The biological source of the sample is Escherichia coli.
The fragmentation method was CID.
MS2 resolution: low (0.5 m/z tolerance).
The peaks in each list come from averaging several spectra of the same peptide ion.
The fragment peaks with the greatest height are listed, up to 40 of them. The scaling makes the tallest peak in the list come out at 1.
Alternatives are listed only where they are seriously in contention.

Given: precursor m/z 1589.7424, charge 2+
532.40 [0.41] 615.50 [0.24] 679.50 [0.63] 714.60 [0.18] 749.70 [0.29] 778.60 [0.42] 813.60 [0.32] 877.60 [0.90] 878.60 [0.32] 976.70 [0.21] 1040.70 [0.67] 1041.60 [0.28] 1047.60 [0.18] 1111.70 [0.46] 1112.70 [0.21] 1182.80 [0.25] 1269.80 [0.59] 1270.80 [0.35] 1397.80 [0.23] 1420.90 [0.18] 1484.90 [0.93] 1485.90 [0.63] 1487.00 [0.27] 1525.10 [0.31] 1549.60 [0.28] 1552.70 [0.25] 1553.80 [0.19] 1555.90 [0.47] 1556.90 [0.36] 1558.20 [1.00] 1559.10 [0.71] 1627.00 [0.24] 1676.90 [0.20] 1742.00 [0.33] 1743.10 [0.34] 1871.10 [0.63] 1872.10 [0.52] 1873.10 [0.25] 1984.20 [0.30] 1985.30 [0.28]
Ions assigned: 532.40 = y4+, 679.50 = y5+, 778.60 = y6+, 877.60 = y7+, 1040.70 = y8+, 1111.70 = y9+, 1182.80 = y10+, 1269.80 = y11+, 1397.80 = y12+, 1484.90 = y13+, 1555.90 = y14+, 1627.00 = y15+, 1742.00 = y16+, 1871.10 = y17+, 1984.20 = y18+, 1552.70 = b14+, 1047.60 = y19-H2O++, 1420.90 = b13-NH3+, 1676.90 = b16-H2O+, 878.60 = y7+ 13C, 1041.60 = y8+ 13C, 1112.70 = y9+ 13C, 1270.80 = y11+ 13C, 1485.90 = y13+ 13C, 1553.80 = b14+ 13C, 1556.90 = y14+ 13C, 1743.10 = y16+ 13C, 1872.10 = y17+ 13C, 1985.30 = y18+ 13C
Suggested sequence: M[+15.9949]MLTDSVSSVQIEDAASQSAAYVVM[+15.9949]PM[+15.9949]RL, probability 0.85; MM[+15.9949]LTDSVSSVQIEDAASQSAAYVVM[+15.9949]PM[+15.9949]RL, probability 0.15
Modifications: oxidation on M1, oxidation on M25 and oxidation on M27
Elemental formula: C132H220N34O48S4
Monoisotopic mass: 3177.4702 Da
Share of listed intensity explained: 74%
Organism: Escherichia coli
Stretches of unproven order: M1-Q11, P26-L29